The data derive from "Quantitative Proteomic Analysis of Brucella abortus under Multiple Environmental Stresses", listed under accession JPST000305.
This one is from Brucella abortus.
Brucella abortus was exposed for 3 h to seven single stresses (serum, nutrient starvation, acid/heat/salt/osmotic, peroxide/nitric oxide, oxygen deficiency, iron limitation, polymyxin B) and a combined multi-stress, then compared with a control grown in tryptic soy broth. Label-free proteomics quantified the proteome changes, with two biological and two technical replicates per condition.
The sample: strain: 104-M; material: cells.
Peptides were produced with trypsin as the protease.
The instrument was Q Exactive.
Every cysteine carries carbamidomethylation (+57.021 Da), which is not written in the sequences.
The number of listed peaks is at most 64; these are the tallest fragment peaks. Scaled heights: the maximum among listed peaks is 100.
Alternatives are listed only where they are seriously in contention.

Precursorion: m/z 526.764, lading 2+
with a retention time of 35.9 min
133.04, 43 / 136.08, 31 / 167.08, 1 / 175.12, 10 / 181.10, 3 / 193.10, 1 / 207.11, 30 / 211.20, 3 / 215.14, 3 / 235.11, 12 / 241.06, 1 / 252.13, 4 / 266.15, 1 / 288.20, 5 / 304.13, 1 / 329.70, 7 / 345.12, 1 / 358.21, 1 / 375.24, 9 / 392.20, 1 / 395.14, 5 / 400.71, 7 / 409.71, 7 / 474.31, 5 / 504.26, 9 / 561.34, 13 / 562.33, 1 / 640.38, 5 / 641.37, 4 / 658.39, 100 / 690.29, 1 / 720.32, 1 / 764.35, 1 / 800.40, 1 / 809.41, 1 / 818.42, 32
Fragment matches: 658.39 y6, 133.04 imm. C(cam), 818.42 y7, 136.08 imm. Y, 207.11 a2, 561.34 y5, 235.11 b2, 175.12 y1, 375.24 y3, 400.71 y7-H2O++, 409.71 y7++, 329.70 y6++, 288.20 y2, 395.14 b3, 474.31 y4, 640.38 y6-H2O, 641.37 y6-NH3, 358.21 y3-NH3, 345.12 int(CPS)
Interpretation: AYCPSVSLR
Match probability: 0.99
Molecular formula: C45H73N13O14S | Intensity explained: 90% | Backbone bonds with an ion: 7 of 8 | Source protein: Lipoprotein, hypothetical (BruAb1_0508, Q57EN5) | Protein positions: 57-65 | Neutral mass: 1051.513 Da | Order not fixed by the main ion series: A1-Y2